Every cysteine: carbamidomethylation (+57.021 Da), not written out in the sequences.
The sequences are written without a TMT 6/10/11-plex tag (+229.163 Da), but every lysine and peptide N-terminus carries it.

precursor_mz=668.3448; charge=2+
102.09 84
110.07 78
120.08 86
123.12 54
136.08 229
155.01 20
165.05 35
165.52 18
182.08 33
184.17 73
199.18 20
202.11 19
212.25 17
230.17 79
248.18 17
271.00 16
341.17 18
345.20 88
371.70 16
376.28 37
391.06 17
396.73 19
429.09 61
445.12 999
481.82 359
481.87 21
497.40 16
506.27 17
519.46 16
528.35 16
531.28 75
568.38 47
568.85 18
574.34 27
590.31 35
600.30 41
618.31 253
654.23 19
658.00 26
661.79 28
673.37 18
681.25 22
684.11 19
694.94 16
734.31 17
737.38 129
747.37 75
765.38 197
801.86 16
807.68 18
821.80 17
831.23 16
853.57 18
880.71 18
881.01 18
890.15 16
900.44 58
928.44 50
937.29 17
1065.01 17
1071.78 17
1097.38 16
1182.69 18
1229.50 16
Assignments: b(3) at 618.31; immonium Y at 136.08; b(4) at 765.38; a(4) at 737.38; b(1) at 345.20; immonium F at 120.08; cleaved tag at 230.17; b(2) at 531.28; b(4)-H2O at 747.37; a(5) at 900.44; b(5) at 928.44; b(3)-H2O at 600.30; a(3) at 590.31; y(1) at 182.08
Match: DWSFYLLY
Confidence: high
Other candidates: none
Chemical formula: C65[13C]4H91N10[15N]O16 | Monoisotopic mass: 1334.6750 Da | Precursor error: +0.1 ppm | Intensity explained: 36% | From protein: Beta-2-microglobulin (B2M, P61769) | Cleavage: one end was not made by the enzyme | Order taken from the database: none

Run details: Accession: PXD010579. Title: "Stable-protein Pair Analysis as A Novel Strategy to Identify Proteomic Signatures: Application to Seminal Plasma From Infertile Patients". Organism(s): Homo sapiens. Recorded for this sample: material: seminal plasma. The sample was digested using trypsin. Which instrument and fragmentation? LTQ Orbitrap Velos and HCD.